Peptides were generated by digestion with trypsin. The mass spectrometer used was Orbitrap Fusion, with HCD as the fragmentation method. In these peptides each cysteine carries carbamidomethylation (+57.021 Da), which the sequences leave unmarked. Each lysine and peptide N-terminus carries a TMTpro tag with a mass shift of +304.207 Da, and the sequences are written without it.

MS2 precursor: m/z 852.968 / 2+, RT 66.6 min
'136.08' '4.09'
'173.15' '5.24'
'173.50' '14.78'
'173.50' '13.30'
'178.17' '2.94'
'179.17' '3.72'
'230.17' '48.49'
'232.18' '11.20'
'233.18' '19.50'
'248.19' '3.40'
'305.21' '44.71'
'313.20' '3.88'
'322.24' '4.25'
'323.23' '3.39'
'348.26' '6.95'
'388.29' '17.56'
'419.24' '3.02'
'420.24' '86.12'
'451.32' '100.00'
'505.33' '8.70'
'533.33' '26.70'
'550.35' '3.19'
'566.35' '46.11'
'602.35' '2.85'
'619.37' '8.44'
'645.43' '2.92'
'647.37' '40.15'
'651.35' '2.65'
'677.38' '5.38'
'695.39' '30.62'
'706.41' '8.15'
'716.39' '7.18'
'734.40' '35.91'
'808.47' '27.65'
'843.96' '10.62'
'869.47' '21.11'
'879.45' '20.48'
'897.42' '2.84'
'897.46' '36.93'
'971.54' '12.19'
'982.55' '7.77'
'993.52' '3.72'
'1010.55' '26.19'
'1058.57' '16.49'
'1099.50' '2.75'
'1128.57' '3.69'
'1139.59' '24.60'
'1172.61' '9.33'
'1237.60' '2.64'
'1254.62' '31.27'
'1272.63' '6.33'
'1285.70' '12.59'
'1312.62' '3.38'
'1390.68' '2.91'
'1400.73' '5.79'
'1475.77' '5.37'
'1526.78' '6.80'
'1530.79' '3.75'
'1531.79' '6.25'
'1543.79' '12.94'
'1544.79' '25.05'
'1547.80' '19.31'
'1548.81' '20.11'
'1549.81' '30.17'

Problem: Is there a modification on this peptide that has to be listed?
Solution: No, nothing to report.

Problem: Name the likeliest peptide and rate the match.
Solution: DLNSYLEDK 99%

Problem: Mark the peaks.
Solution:
451.32  y1
420.24  b1
566.35  y2
305.21  whole tag
647.37  b3
897.46  b5
734.40  b4
1254.62  b8
695.39  y3
808.47  y4
533.33  b2
1010.55  b6
1139.59  b7
869.47  a5
879.45  b5-18
1058.57  y6
1285.70  y8
971.54  y5
843.96  parent-18^2+
1172.61  y7
505.33  a2
619.37  a3
706.41  a4
982.55  a6
716.39  b4-18
677.38  y3-18
136.08  imm. Y
993.52  b6-17